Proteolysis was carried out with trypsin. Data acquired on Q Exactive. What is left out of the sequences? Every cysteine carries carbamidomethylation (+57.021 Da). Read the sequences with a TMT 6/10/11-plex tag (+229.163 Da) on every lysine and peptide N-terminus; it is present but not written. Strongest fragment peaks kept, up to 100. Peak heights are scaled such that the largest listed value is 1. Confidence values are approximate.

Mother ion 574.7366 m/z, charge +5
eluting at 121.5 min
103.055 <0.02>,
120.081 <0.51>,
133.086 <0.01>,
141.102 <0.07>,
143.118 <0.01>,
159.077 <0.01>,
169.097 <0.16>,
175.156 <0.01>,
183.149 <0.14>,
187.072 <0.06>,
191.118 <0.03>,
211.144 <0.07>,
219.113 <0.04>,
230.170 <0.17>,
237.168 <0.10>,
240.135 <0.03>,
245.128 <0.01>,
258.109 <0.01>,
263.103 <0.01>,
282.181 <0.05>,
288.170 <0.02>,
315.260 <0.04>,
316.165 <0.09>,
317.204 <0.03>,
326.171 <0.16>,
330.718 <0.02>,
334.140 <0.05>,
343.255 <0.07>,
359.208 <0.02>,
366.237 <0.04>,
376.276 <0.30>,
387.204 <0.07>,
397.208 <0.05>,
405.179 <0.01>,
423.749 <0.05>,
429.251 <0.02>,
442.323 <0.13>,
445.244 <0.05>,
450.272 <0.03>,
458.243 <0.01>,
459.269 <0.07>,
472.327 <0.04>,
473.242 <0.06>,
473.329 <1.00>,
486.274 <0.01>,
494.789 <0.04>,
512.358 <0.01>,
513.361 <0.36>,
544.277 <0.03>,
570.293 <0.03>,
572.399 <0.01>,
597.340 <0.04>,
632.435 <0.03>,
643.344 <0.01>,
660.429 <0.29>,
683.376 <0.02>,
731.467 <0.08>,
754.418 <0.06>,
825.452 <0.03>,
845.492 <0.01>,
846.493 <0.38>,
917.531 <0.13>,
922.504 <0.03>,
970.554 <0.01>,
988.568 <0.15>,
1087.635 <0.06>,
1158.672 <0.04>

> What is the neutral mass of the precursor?
Computed: 2868.647 Da. Method: (m/z − 1.00728) × 5.

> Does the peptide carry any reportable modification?
Negative.

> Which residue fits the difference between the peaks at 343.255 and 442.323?
A residue mass of 99.068, that of valine (V), matches the observed gap of 99.068.

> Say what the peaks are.
y1 +K = 376.276; y2 +P = 473.329; y2 2+ = 237.168; y3 +V = 572.399; b1 +I = 343.255; b2 +V = 442.323; b3 +A = 513.361; b4 +F = 660.429; b5 +A = 731.467; b6 +D = 846.493; b7 +A = 917.531; b8 +A = 988.568; b9 +V = 1087.635; b10 +A = 1158.672; b8-H2O = 970.554; a1 = 315.260; a4 = 632.435; AP-CO internal = 141.102; AD-CO internal = 159.077; AP internal = 169.097; PI-CO internal = 183.149; AD internal = 187.072; AF-CO internal = 191.118; PI internal = 211.144; AF internal = 219.113; APA internal = 240.135; FP internal = 245.128; ADA internal = 258.109; DF internal = 263.103; API internal = 282.181; PAF internal = 316.165; PID internal = 326.171; FAD internal = 334.140; APAF internal = 387.204; APID internal = 397.208; AFAD internal = 405.179; FPIA internal = 429.251; PIAPA internal = 450.272; PIDF internal = 473.242; PAFAV internal = 486.274; PIDFP internal = 570.293; PIAPAF internal = 597.340; PIDFPI internal = 683.376; immonium F = 120.081; intact tag = 230.170

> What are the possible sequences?
#1 IVAFADAAVAPIDFPIAPAFAVPK (prob. 99%)

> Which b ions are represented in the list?
b1, b2, b3, b4, b5, b6, b7, b8, b9 and b10.

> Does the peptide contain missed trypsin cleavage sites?
Missed sites: 0.

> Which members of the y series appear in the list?
y1, y2 and y3.